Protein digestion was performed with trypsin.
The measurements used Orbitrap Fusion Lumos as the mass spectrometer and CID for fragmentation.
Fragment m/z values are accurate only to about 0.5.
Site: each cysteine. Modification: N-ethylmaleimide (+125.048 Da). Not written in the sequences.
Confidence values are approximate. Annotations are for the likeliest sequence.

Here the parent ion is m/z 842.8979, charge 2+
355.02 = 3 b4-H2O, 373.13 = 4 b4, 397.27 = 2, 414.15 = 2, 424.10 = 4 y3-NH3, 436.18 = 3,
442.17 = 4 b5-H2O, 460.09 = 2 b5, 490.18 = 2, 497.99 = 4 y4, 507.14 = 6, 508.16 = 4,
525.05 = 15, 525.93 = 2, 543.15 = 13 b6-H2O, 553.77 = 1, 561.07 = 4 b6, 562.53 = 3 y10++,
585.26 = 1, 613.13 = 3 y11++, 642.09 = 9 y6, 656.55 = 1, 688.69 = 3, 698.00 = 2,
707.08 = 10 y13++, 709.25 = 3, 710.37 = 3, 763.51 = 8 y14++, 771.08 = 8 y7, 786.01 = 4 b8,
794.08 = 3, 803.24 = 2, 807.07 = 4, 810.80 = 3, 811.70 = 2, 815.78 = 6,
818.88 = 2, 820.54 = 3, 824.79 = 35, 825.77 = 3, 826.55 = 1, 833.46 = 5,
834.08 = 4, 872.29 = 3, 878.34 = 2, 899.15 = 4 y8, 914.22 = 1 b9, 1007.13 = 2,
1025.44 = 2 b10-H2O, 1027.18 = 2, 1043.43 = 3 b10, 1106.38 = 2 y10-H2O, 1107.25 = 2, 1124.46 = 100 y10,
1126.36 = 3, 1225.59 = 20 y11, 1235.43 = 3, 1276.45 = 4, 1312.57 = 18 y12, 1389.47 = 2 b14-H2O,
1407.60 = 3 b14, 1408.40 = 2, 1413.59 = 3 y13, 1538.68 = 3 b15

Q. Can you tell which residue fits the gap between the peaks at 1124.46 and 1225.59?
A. The match is threonine (T): gap 101.13, residue mass 101.05.

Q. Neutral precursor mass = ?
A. 1683.781 Da = 2 × (m/z − 1.00728).

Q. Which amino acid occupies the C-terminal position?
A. Lysine (K).

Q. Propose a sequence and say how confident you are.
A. ASLTSTPQQEGSGYMK (prob. 0.99)